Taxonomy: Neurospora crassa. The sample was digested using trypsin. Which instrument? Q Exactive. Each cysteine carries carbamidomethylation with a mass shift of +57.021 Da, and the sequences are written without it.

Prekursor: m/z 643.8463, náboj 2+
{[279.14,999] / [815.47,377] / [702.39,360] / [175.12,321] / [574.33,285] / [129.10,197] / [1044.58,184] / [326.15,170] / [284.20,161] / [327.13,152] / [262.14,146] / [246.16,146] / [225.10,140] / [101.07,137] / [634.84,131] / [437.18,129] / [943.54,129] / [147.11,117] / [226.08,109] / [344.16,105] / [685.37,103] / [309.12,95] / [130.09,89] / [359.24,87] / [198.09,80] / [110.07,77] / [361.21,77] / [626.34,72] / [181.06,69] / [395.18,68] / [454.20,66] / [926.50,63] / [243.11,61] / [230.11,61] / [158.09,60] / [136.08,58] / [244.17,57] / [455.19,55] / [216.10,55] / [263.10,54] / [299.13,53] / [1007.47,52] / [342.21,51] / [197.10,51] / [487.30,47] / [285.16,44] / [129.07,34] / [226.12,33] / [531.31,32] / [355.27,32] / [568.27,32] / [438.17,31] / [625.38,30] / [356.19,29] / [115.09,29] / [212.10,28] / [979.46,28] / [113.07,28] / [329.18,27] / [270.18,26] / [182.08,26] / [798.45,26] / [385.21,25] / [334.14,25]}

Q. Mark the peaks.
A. y1 +R (175.12) | y2 +A (246.16) | y3 +L (359.24) | y4 +Q (487.30) | y5 +S (574.33) | y6 +Q (702.39) | y7 +L (815.47) | y8 +Q (943.54) | y9 +T (1044.58) | b2 +QN (243.11) | b3 +T (344.16) | y1-NH3 (158.09) | y3-NH3 (342.21) | y6-NH3 (685.37) | y7-NH3 (798.45) | b2-H2O (225.10) | b2-NH3 (226.08) | b3-H2O (326.15) | b3-NH3 (327.13) | b4-H2O (454.20) | b4-NH3 (455.19) | b5-NH3 (568.27) | a1 (101.07) | precursor-H2O(2+) (634.84) | int. NT-H2O (198.09) | int. TQ-H2O (212.10) | int. NT (216.10) | int. TQ (230.11) | int. LQS (329.18)

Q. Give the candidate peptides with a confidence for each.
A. QNTQLQSQLAR
Conf.: near certain

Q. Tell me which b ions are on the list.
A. b2 and b3.